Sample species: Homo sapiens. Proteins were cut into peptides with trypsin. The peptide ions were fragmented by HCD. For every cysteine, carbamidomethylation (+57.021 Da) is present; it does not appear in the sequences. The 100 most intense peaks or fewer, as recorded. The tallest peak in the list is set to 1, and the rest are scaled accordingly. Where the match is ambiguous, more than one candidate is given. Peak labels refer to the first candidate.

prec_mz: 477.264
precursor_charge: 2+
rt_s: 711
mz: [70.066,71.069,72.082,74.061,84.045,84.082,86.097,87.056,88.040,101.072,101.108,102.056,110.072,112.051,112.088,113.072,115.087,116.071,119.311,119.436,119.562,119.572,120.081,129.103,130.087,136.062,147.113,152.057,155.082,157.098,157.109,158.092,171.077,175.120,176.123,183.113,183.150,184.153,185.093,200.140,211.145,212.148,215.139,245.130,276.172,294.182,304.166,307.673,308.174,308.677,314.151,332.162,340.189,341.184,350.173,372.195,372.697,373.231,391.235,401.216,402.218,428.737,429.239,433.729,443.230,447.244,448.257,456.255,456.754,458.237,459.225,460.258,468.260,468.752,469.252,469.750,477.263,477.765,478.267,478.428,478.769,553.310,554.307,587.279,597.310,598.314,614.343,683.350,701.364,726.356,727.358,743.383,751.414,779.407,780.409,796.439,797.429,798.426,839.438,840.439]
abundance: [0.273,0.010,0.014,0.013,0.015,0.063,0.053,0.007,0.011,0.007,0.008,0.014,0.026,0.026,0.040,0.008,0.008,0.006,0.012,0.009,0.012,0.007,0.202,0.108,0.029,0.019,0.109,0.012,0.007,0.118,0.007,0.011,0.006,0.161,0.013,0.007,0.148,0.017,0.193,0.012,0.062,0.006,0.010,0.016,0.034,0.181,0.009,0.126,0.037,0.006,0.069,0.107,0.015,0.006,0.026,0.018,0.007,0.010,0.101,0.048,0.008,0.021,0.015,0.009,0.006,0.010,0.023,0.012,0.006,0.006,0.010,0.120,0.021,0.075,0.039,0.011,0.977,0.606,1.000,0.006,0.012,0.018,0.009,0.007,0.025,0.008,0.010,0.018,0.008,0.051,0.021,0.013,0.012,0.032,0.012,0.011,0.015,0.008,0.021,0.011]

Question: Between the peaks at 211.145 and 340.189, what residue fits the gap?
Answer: Gap of 129.044 observed, consistent with residue mass 129.043 for glutamate (E).

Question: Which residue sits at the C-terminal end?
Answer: That is arginine (R).

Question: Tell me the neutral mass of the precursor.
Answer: The neutral mass is 952.513 Da, from (m/z − 1.00728) × 2.

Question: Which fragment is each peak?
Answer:
- y1 +R, 175.120
- y2 +E, 304.166
- y3 +P, 401.216
- y5 +GR, 614.343
- y5++, 307.673
- y6 +E, 743.383
- y6++, 372.195
- y7++ +L, 428.737
- b2 +PL, 211.145
- b3 +E, 340.189
- b5 +GR, 553.310
- b7 +PE, 779.407
- y1-H2O, 157.109
- y1-NH3, 158.092
- y5-NH3, 597.310
- y6-NH3, 726.356
- y7-NH3, 839.438
- a2, 183.150
- a7, 751.414
- p-H2O++, 468.260
- p-NH3++, 468.752
- p++, 477.263
- internal LEGR, 456.255
- imm. P, 70.066
- imm. E-H2O, 84.045
- imm. L/I, 86.097
- imm. E, 102.056
- imm. R-NH3, 112.088
- imm. P isotope, 71.069
- y1 isotope, 176.123
- a2 isotope, 184.153
- b2 isotope, 212.148
- y5++ isotope, 308.174
- y5++ 2nd isotope, 308.677
- y6++ isotope, 372.697
- y3 isotope, 402.218
- y7++ isotope, 429.239
- p-NH3++ isotope, 469.252
- p-NH3++ 2nd isotope, 469.750
- p++ isotope, 477.765
- b5 isotope, 554.307
- y5-NH3 isotope, 598.314
- y6-NH3 isotope, 727.358
- b7 isotope, 780.409
- y7-NH3 isotope, 840.439

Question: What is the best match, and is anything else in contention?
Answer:
- PLEGRPER [99%]

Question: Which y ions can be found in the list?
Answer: y1, y2, y3, y5, y6 and y7.

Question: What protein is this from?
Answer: Chromodomain-helicase-DNA-binding protein 4 (CHD4, Q14839), residues 534 to 541.

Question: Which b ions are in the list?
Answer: b2, b3, b5 and b7.